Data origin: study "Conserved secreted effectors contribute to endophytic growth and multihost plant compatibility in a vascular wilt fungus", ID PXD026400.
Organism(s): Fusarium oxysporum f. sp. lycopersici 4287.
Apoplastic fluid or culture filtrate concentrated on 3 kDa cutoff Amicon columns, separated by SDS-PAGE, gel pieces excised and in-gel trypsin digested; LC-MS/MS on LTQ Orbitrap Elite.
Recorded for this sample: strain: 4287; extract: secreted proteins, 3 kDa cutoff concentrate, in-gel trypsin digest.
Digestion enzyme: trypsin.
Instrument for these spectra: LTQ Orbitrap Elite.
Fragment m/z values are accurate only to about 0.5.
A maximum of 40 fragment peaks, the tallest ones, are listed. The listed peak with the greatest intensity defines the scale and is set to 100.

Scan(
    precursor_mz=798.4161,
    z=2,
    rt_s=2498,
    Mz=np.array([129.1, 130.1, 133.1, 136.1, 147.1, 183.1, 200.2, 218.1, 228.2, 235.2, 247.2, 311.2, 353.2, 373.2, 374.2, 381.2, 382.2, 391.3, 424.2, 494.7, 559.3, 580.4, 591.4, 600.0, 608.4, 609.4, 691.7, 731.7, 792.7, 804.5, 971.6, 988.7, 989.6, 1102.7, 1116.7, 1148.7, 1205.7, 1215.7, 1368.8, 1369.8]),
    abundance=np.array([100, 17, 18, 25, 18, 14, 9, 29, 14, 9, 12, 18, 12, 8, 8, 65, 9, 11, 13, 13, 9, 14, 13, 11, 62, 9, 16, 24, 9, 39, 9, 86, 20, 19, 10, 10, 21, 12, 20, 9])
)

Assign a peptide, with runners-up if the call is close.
{"KVYGC[Carbamidomethyl]PSPVNLYAK": 0.99}

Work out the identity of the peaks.
* 147.1 = y1 +K
* 218.1 = y2 +A
* 381.2 = y3 +Y
* 804.5 = y7
* 988.7 = y9 +PS
* 1148.7 = y10 +C[Carbamidomethyl]
* 1205.7 = y11 +G
* 1368.8 = y12 +Y
* 228.2 = b2 +KV
* 391.3 = b3 +Y
* 1102.7 = b10
* 1215.7 = b11 +L
* 129.1 = y1-H2O
* 373.2 = b3-H2O
* 580.4 = a5
* 200.2 = y2-H2O or a2
* 591.4 = b5-NH3 or y5-NH3
* 608.4 = y5 or b5
* 971.6 = b9-NH3 or y9-NH3
* 136.1 = Imm-Y
* 382.2 = y3 isotope
* 989.6 = y9 isotope
* 1369.8 = y12 isotope

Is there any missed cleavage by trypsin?
1, on the C-terminal side of K1.

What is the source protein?
Uncharacterized protein (FOXG_05607, A0A0J9UVX4), residues 137 to 150.

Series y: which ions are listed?
y1, y2, y3, y7, y9, y10, y11 and y12.

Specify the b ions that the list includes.
b2, b3, b10 and b11.